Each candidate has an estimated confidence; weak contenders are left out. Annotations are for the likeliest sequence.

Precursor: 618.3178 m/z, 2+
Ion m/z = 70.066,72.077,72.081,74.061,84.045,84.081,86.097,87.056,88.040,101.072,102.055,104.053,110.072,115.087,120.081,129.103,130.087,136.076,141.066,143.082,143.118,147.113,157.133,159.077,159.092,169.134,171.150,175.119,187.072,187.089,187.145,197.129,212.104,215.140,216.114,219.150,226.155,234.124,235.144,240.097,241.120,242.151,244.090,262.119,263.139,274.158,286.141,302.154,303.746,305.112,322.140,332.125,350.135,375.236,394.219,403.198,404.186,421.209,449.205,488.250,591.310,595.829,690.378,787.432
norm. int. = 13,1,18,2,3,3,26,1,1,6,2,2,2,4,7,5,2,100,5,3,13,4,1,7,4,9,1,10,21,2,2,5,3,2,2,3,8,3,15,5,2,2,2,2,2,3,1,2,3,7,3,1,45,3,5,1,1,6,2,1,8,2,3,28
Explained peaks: y1 +R (175.12), y3 +TV (375.24), y5 +SE (591.31), y6 +V (690.38), y7 +P (787.43), y7++ (394.22), b2 +GE (187.07), b3 +Y (350.14), b4 +V (449.21), b3-H2O (332.13), a2 (159.08), a3 (322.14), a4 (421.21), internal VP-CO (169.13), internal VP (197.13), internal YV-CO (235.14), internal YV (263.14), imm. P (70.07), imm. V (72.08), imm. T (74.06), imm. E-H2O (84.05), imm. E (102.06), imm. Y (136.08)
Matches:
#1 GEYVPVSETVR 99%
Mods: none; Molecular formula: C54H86N14O19; Organism: Fructobacillus tropaeoli

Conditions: The material is from Fructobacillus tropaeoli. Proteins were cut into peptides with trypsin. Instrument used: Q Exactive HF. Fragmentation used: HCD.